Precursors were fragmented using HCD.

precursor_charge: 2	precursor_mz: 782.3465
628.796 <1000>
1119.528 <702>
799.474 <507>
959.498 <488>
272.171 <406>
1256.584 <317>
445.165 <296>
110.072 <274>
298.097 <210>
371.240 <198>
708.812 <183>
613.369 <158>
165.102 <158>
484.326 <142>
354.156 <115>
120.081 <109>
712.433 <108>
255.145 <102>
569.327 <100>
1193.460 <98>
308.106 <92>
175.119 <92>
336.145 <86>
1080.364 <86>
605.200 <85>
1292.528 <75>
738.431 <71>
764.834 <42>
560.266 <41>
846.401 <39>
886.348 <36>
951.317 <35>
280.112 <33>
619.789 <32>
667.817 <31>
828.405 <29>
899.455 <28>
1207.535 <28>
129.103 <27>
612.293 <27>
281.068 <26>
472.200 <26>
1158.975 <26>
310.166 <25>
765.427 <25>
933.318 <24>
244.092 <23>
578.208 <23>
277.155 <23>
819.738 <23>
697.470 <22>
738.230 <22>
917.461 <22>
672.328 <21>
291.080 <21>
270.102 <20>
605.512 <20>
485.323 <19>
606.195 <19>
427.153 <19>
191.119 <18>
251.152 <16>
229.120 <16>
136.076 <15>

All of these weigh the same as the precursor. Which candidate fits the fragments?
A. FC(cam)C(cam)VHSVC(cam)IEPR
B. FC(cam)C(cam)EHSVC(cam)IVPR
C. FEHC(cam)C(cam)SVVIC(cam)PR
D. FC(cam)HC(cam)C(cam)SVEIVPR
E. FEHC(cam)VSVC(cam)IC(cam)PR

Candidate D.

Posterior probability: 0.99
Matched peaks:
- 110.072: immonium H
- 120.081: immonium F
- 175.119: y(1)
- 229.120: int(VE)
- 255.145: y(2)-NH3
- 270.102: int(C(cam)H-CO)
- 272.171: y(2)
- 280.112: a(2)
- 298.097: int(C(cam)H)
- 308.106: b(2)
- 371.240: y(3)
- 427.153: b(3)-H2O
- 445.165: b(3)
- 484.326: y(4)
- 560.266: y(9)++
- 605.200: b(4)
- 613.369: y(5)
- 619.789: y(10)-H2O++
- 628.796: y(10)++
- 708.812: y(11)++
- 712.433: y(6)
- 799.474: y(7)
- 933.318: b(7)-H2O
- 951.317: b(7)
- 959.498: y(8)
- 1080.364: b(8)
- 1119.528: y(9)
- 1193.460: b(9)
- 1256.584: y(10)
- 1292.528: b(10)